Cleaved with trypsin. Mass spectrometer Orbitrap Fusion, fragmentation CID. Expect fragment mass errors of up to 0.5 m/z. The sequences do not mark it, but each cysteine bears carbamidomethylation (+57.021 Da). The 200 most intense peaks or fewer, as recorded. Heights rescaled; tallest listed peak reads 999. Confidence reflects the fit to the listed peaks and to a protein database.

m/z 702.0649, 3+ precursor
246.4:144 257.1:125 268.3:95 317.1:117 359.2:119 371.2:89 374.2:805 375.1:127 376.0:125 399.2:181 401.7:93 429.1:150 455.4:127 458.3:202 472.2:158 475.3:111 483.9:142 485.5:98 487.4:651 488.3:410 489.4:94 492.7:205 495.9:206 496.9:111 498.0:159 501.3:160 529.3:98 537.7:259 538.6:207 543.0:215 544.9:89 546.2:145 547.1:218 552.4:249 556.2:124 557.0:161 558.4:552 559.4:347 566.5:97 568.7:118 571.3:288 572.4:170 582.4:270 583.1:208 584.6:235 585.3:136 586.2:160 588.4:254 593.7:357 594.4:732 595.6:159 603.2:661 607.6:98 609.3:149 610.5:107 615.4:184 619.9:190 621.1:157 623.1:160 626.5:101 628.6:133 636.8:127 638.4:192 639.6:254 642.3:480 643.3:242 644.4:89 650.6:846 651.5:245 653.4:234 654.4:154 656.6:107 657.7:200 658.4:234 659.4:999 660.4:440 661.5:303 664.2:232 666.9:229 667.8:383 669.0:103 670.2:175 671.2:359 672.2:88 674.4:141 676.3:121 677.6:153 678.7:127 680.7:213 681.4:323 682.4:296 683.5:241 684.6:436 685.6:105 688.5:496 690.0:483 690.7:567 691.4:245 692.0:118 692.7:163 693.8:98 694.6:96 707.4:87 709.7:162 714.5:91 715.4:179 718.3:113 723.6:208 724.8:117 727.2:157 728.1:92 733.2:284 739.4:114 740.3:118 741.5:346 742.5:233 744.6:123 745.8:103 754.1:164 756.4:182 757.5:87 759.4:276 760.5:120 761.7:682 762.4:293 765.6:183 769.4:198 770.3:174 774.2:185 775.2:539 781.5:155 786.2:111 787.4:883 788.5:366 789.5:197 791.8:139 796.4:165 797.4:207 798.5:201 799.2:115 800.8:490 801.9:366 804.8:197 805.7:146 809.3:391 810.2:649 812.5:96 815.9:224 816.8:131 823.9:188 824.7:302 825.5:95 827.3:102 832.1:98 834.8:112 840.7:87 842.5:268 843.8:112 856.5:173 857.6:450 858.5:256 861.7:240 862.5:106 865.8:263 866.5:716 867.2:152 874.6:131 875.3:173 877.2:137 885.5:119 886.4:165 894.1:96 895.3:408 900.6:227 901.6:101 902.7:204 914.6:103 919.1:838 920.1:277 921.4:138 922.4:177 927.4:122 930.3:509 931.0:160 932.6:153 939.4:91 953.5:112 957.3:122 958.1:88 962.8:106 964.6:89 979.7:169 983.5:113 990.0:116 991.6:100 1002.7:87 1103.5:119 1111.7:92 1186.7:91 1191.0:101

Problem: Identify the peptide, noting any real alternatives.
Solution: LGLPHDSAAQLTLQTALGAAR, probability 0.99

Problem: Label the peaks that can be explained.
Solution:
659.4 → y7
787.4 → y8
374.2 → y4
603.2 → b12^2
487.4 → y5
558.4 → y6
930.3 → b19^2
660.4 → y7 13C
809.3 → b16^2
788.5 → y8 13C
552.4 → b11^2
900.6 → y9
723.6 → b14^2
495.9 → b10^2
375.1 → y4 13C
317.1 → y3 or b6^2
901.6 → y9 13C